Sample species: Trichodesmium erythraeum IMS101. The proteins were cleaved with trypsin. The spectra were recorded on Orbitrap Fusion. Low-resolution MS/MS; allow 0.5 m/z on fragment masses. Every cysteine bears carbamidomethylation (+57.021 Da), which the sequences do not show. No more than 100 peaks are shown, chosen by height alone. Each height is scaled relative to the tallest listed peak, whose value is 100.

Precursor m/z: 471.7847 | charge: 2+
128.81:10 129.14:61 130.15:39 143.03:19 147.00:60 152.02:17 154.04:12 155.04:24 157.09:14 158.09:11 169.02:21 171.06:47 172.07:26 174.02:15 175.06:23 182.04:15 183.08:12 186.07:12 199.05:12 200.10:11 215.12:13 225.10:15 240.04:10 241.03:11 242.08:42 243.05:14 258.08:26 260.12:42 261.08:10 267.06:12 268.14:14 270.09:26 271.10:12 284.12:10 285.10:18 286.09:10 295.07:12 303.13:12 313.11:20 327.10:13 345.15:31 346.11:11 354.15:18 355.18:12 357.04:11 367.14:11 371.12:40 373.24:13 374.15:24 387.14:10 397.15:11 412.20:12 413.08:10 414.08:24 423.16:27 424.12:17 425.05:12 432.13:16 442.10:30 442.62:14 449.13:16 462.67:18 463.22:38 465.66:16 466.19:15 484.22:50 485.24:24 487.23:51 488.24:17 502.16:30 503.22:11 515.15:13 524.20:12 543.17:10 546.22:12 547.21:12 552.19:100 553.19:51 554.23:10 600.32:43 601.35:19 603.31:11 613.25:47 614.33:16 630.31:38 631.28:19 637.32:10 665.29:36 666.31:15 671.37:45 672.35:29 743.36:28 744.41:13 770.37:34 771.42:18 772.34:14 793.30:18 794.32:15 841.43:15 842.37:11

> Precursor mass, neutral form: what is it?
941.555 Da = 2 × (m/z − 1.00728).

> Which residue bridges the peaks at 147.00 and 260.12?
Between the peaks lies a gap of 113.12, matching leucine or isoleucine (L/I), for which the residue mass is 113.08.

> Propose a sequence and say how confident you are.
QALQEILK
Est. probability: 0.99

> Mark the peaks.
y1 147.00, y2 260.12, y3 373.24, y4 502.16, y5 630.31, y6 743.36, b3 313.11, y2-H2O 242.08, b2-H2O 182.04, b3-H2O 295.07, b4-H2O 423.16, b5-H2O 552.19, b6-H2O 665.29, a3 285.10, p-H2O++ 462.67, y4 13C 503.22, y5 13C 631.28, y6 13C 744.41

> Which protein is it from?
Exodeoxyribonuclease III (Tery_3564, Q10YM6), residues 181 to 188.

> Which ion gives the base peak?
Peak m/z 552.19 -> b5-H2O: the first 5 residues (QALQE), charge 1+ after loss of water.